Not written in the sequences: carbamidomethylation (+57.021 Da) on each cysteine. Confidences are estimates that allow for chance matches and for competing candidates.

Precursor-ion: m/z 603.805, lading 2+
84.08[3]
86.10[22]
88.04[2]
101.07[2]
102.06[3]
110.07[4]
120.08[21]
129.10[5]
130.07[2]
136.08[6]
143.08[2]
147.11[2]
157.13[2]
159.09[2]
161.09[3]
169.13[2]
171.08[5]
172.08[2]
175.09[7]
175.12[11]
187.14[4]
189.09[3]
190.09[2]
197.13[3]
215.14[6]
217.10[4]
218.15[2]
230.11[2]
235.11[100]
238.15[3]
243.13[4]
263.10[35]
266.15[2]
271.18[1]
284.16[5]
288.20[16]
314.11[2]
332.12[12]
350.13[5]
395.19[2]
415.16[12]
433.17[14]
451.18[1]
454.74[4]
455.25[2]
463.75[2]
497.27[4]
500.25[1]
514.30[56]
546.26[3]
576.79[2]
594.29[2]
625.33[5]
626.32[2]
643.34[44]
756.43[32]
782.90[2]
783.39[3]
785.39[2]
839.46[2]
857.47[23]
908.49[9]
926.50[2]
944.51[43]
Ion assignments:
175.12	y1 +R
288.20	y2 +L
514.30	y4 +PE
643.34	y5 +E
756.43	y6 +I
857.47	y7 +T
944.51	y8 +S
263.10	b2 +DF
350.13	b3 +S
451.18	b4 +T
271.18	y2-NH3
497.27	y4-NH3
625.33	y5-H2O
839.46	y7-H2O
926.50	y8-H2O
463.75	y8-H2O++
332.12	b3-H2O
433.17	b4-H2O
546.26	b5-H2O
88.04	a1
235.11	a2
161.09	internal ST-CO
171.08	internal ST-H2O
187.14	internal TI-CO
189.09	internal ST
197.13	internal TI-H2O
215.14	internal TI
243.13	internal IE
86.10	L/I immonium
102.06	E immonium
120.08	F immonium
Proposed peptide: DFSTIEPELR (secure, 99%)
Theoretical neutral mass: 1205.5928 Da | Backbone bonds with an ion: 7 of 9 | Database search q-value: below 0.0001 | Protein's organism: Photorhabdus laumondii | Order not shown by the fragments: D1-F2, P7-E8

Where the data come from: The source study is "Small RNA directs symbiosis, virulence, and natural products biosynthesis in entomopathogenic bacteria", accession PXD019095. The biological source of the sample is Photorhabdus laumondii. Proteins were cut into peptides with trypsin. Which instrument? Q Exactive.